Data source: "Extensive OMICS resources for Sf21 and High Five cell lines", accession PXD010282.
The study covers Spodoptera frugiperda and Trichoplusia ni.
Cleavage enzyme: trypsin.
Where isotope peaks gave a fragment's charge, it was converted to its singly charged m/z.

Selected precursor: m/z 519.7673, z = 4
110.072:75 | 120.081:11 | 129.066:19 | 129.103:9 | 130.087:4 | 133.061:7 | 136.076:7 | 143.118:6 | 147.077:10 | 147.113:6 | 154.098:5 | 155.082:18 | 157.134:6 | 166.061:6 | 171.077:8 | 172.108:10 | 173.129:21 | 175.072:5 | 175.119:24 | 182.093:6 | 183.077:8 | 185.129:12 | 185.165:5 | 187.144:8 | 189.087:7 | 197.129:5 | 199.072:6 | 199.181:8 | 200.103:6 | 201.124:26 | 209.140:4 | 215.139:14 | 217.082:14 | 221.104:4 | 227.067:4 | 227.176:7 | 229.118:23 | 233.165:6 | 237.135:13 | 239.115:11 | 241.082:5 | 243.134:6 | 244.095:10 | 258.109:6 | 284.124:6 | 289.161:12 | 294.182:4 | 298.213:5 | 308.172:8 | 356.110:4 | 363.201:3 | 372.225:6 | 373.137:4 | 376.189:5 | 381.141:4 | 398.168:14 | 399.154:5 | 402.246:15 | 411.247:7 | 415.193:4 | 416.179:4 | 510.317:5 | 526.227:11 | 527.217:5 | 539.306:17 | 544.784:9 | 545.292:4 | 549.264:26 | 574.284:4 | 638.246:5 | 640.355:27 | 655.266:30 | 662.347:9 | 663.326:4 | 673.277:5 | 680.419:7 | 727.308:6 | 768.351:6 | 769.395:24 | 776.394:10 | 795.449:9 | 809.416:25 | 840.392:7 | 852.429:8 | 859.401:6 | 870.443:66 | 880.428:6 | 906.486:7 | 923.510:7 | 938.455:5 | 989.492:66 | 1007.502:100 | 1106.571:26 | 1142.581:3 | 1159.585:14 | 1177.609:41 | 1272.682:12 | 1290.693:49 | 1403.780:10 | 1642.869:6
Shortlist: {"QATDQEILAVHTETHLNR": "99%"}
PTMs: none
Calculated monoisotopic mass: 2075.0396 Da
Precursor mass error: +0.2 ppm
Share of listed intensity explained: 66%
Bonds covered: 14 of 17
Protein: Histone deacetylase 6 isoform X1 (LOC118273545, A0A9R0EZ38)
Position in protein: 564-581
Protein's organism: Spodoptera frugiperda
Precursor neutral mass: 2075.040 Da
Peak assignments:
1007.50  y8
110.07  imm. H
989.49  y8-H2O
870.44  y7
1290.69  y11
1177.61  y10
655.27  b6-H2O
640.36  y5
1106.57  y9
175.12  y1
769.40  y6
539.31  y4
402.25  y3
215.14  internal EI-CO
398.17  b4-H2O
217.08  internal TD
237.14  internal VH
289.16  y2
1272.68  y11-H2O
185.13  internal LA
526.23  b5-H2O
239.12  internal HT
172.11  a2
1403.78  y12
244.10  internal DQ
544.78  y9-H2O(2+)
852.43  y7-H2O
199.18  internal IL-CO
183.08  b2-NH3
308.17  internal AVH
189.09  internal TD-CO
227.18  internal IL
1642.87  y14-H2O
258.11  internal QE
157.13  internal LA-CO
768.35  b7-H2O
284.12  b3-NH3
200.10  b2
182.09  b2-H2O
243.13  internal EI
199.07  internal TD-H2O
673.28  b6
399.15  b4-NH3
298.21  internal ILA
416.18  b4
373.14  internal DQE
221.10  internal HT-H2O
209.14  internal VH-CO